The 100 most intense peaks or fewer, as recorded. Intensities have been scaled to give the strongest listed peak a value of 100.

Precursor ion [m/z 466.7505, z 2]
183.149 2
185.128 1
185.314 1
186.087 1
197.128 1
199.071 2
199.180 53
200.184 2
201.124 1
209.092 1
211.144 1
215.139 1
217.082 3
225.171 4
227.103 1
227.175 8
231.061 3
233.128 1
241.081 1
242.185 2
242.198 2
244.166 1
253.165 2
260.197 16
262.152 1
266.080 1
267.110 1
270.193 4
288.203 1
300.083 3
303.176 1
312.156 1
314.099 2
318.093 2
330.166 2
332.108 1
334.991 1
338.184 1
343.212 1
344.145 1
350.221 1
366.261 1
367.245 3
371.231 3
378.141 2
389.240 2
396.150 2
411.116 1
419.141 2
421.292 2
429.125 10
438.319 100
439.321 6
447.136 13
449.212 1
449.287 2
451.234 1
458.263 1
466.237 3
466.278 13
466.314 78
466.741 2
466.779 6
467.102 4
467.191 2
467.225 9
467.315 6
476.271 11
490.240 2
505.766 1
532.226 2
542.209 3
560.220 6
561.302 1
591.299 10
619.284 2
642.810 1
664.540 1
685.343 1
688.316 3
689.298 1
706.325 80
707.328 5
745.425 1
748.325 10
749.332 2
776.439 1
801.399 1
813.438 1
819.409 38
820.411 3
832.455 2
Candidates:
* IIDDSELK 0.99
Molecular formula: C40H69N9O16
Precursor mass error: +0.2 ppm
From protein: Glutamate synthase [NADH] (CTHT_0008270, G0S005)
Observed mass: 931.486 Da
Labelled peaks:
y6: 706.325
a2: 199.180
y7: 819.409
y2: 260.197
internal-DDSE: 447.136
y4: 476.271
y5: 591.299
b2: 227.175
y6 isotope: 707.328
y7 isotope: 820.411
internal-SE: 217.082
y3-18: 371.231
internal-DD: 231.061
internal-DDS-18: 300.083
y6-18: 688.316
internal-DDS: 318.093
y3: 389.240
a2 isotope: 200.184
internal-SE-18: 199.071
internal-SEL: 330.166
internal-DSE-18: 314.099
y2-18: 242.185
internal-DSE: 332.108
y7-18: 801.399
y4-18: 458.263
internal-IDD: 344.145
y6-17: 689.298
internal-SEL-18: 312.156

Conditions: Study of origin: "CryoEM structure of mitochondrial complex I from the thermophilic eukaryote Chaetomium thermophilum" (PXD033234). Sample source (organism): Thermochaetoides thermophila. The sample: material: purified mitochondrial complex I. Proteins were subjected to digestion with trypsin. Instrument: Orbitrap Fusion Lumos (fragmentation by HCD).